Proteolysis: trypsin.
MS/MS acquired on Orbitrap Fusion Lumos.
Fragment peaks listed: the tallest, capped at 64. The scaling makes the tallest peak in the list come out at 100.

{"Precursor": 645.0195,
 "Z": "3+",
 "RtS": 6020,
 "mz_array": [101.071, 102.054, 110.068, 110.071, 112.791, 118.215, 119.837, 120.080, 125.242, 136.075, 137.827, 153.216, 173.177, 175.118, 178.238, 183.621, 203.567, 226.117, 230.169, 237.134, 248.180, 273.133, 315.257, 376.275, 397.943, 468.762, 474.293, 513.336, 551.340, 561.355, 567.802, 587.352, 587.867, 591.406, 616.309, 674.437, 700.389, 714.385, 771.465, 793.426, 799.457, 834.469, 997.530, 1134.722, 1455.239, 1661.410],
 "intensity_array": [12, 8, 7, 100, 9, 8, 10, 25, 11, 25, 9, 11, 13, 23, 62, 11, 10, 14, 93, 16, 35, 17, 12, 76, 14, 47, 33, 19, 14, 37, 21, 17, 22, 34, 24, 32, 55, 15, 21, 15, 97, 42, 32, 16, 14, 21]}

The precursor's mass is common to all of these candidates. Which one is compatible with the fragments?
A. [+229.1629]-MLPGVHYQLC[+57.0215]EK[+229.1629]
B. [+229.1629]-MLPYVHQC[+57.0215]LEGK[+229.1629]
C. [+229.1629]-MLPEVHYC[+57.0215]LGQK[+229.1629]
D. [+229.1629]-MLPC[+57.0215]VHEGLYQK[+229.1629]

Option C. Matched b and y ions stand at 2 for A, 2 for B, 10 for C and 2 for D.

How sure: 0.99
Explained peaks:
- 101.071: Q immonium
- 102.054: E immonium
- 110.071: H immonium
- 136.075: Y immonium
- 230.169: tag ion
- 237.134: int VH
- 376.275: y1
- 468.762: b6++
- 474.293: b2
- 561.355: y3
- 567.802: y7++
- 674.437: y4
- 700.389: b4
- 771.465: a5
- 799.457: b5
- 834.469: y5
- 997.530: y6